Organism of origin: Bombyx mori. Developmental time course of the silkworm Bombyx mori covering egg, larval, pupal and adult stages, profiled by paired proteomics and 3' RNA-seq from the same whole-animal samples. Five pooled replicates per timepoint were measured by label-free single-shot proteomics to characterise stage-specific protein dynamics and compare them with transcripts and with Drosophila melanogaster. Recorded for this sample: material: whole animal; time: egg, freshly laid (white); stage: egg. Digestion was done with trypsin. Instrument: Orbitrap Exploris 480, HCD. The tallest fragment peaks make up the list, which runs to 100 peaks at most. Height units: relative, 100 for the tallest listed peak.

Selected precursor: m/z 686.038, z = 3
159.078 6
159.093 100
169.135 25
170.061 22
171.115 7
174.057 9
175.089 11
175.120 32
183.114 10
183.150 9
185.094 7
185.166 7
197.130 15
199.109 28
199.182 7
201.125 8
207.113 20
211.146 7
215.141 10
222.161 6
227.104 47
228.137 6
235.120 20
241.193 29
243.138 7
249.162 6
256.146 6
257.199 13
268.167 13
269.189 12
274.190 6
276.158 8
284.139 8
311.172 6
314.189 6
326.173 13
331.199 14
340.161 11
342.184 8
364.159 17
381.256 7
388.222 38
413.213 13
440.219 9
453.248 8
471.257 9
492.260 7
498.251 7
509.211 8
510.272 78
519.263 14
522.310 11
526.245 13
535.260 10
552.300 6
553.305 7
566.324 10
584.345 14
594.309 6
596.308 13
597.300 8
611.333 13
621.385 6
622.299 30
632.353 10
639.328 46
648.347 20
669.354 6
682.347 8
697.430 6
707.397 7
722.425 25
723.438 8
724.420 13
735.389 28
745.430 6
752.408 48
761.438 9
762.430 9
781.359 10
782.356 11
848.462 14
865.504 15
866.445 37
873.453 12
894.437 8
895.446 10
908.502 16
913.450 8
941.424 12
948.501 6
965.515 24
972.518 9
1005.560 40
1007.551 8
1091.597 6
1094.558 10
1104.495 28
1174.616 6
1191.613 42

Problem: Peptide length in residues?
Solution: Number of residues: 18.

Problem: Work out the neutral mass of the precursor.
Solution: By the relation M = (m/z − 1.00728) × 3, M is 2055.092 Da.

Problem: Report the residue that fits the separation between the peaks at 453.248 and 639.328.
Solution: A residue mass of 186.079, that of tryptophan (W), matches the observed gap of 186.080.

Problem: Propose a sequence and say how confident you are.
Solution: LPAGNWLIPEVNLEPHEK
How sure: very strong, 99%

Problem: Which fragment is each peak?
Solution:
- imm. W, 159.093
- a2, 183.150
- y3^2+, 207.113
- b2, 211.146
- y2, 276.158
- internal PEV, 326.173
- y3, 413.213
- internal PEVN, 440.219
- b5, 453.248
- y4-18, 492.260
- y4, 510.272
- internal PAGNW, 526.245
- internal PEVNL, 553.305
- y10^2+, 596.308
- a6, 611.333
- b6-17, 622.299
- b6, 639.328
- y17^3+, 648.347
- internal PEVNLE, 682.347
- b7-17, 735.389
- b8, 865.504
- y7, 866.445
- y8, 965.515
- b10, 1091.597
- y9, 1094.558
- y10, 1191.613